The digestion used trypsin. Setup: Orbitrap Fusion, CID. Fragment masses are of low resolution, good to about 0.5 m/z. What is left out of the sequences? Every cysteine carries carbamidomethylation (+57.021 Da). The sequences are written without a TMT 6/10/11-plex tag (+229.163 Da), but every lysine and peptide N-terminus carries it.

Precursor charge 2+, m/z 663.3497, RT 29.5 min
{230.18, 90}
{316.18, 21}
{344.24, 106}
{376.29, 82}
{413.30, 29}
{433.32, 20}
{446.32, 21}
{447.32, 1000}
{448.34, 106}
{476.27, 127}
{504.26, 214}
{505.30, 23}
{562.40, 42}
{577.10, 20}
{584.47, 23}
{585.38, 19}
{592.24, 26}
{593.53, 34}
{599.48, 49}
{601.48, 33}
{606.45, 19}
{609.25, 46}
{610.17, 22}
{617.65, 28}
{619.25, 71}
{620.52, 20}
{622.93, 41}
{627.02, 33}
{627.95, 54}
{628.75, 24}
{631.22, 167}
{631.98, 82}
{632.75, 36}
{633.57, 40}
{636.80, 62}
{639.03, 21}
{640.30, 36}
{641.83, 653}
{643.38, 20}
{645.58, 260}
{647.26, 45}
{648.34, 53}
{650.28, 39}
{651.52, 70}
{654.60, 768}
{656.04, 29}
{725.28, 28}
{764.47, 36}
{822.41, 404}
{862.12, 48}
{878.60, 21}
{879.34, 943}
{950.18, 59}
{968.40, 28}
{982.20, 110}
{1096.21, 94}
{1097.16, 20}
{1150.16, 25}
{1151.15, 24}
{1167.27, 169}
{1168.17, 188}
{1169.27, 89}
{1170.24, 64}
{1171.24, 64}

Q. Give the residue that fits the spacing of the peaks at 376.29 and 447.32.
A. A gap of 71.03 fits alanine (A), residue mass 71.04.

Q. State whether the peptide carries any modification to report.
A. None.

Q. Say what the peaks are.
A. 376.29 y1 +K; 447.32 y2 +A; 562.40 y3 +D; 822.41 y5 +PY; 344.24 b1 +N; 504.26 b2 +C; 764.47 b4 +PY; 879.34 b5 +D; 316.18 a1; 476.27 a2; 654.60 p-H2O^2+; 448.34 y2 isotope; 505.30 b2 isotope

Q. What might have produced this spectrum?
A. NCPYDAK
Conf.: 99%